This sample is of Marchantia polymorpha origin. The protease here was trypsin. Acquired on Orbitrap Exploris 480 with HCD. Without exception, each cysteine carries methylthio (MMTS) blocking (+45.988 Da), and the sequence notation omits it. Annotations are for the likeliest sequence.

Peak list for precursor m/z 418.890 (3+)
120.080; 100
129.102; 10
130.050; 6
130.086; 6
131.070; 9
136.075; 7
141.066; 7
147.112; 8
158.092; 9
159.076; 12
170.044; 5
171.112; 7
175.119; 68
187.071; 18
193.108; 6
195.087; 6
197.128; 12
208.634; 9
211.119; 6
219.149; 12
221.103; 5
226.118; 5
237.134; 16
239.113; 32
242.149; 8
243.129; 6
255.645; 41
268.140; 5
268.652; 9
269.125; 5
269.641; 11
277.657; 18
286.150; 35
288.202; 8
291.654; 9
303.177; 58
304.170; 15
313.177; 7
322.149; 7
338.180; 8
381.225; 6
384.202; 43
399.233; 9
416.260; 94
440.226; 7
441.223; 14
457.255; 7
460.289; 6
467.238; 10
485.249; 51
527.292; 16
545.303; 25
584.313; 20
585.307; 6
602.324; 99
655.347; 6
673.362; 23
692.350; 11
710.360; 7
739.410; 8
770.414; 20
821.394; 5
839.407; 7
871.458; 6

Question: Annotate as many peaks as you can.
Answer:
- y1, 175.12
- y2, 303.18
- y3, 416.26
- y3++, 208.63
- y4, 545.30
- y5, 602.32
- y6, 673.36
- y7, 770.41
- y8, 871.46
- b3, 384.20
- b4, 485.25
- b4++, 243.13
- b5++, 291.65
- b7, 710.36
- b8, 839.41
- y1-NH3, 158.09
- y2-NH3, 286.15
- y3-NH3, 399.23
- y4-H2O, 527.29
- y5-H2O, 584.31
- y6-H2O, 655.35
- b4-H2O, 467.24
- b7-H2O, 692.35
- b8-H2O, 821.39
- a2, 219.15
- a4, 457.26
- int GE-CO, 159.08
- int GE, 187.07
- int HT-CO, 211.12
- int HT-H2O, 221.10
- int PAG, 226.12
- int VH, 237.13
- int HT, 239.11
- int LQ, 242.15
- int VHT, 338.18
- imm F, 120.08

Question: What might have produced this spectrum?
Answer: FVHTPAGELQR
Confidence in the match: 99%

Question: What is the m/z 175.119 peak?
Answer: Ion y1 is the peak at m/z 175.119: the last residue (R), charge 1+.